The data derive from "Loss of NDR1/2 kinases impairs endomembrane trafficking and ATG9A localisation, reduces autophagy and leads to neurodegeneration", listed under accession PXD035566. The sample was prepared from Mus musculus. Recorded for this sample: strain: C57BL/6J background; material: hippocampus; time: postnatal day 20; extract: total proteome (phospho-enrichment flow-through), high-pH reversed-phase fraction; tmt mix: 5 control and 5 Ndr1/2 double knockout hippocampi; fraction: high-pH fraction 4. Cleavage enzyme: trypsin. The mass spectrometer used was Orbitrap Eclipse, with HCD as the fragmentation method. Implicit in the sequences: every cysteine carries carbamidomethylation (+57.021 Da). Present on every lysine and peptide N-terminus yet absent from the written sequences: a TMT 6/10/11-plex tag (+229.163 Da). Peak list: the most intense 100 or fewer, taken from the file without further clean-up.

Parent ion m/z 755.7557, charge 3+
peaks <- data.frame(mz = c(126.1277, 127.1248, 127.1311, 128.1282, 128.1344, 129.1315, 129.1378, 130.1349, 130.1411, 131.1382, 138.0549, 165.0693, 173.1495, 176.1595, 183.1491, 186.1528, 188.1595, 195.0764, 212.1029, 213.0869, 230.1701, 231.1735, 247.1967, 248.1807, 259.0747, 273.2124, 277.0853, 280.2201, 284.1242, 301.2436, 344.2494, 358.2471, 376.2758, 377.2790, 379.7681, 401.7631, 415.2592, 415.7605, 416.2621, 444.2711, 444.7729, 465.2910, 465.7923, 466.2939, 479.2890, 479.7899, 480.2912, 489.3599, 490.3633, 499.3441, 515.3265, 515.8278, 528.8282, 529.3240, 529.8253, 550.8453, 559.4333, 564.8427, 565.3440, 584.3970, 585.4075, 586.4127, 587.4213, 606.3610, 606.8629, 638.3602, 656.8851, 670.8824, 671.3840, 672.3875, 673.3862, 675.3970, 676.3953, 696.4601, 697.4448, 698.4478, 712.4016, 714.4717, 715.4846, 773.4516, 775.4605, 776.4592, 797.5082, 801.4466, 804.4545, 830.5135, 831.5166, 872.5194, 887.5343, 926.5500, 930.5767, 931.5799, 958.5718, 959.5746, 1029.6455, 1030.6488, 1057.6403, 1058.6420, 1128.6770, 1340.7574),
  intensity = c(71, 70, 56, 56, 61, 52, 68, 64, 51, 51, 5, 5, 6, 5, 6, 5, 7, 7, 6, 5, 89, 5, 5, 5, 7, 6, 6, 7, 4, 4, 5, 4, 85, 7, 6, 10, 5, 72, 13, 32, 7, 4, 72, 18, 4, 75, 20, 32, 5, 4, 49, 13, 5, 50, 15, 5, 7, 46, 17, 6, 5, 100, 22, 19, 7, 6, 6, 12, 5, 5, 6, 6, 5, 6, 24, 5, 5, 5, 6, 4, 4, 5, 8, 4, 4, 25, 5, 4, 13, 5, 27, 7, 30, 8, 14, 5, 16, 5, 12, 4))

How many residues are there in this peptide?
Length: 14 residues.

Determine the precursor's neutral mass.
2264.245 Da, from (m/z − 1.00728) × 3.

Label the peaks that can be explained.
586.4127 y_3
230.1701 intact tag
376.2758 y_1
479.7899 b_5++
415.7605 b_3++
126.1277 tag reporter
127.1248 tag reporter
129.1378 tag reporter
130.1349 tag reporter
128.1344 tag reporter
127.1311 tag reporter
128.1282 tag reporter
129.1315 tag reporter
131.1382 tag reporter
130.1411 tag reporter
529.3240 b_6++
564.8427 b_7++
444.2711 b_4++
489.3599 y_2
958.5718 b_5
930.5767 a_5
830.5135 b_3
697.4448 y_4-NH3
587.4213 y_3 iso1
480.2912 b_5++ iso1
565.3440 b_7++ iso1
1057.6403 b_6
529.8253 b_6++ iso1
1029.6455 a_6
416.2621 b_3++ iso1
887.5343 b_4
1128.6770 b_7
959.5746 b_5 iso1
797.5082 y_5-CH4SO
377.2790 y_1 iso1
444.7729 b_4++ iso1
559.4333 a_1
259.0747 internal-M(+15.99)E-H2O
931.5799 a_5 iso1
638.3602 b_8++
277.0853 internal-M(+15.99)E
696.4601 y_4-H2O
715.4846 b_2
831.5166 b_3 iso1
714.4717 y_4
698.4478 y_4-NH3 iso1
1030.6488 a_6 iso1
231.1735 intact tag iso1
926.5500 y_6-CH4SO
1058.6420 b_6 iso1
490.3633 y_2 iso1
1340.7574 b_9-CH4SO
358.2471 b_2++

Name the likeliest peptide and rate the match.
KQDGAVAM(+15.99)EM(+15.99)QPLK (firm, 99%)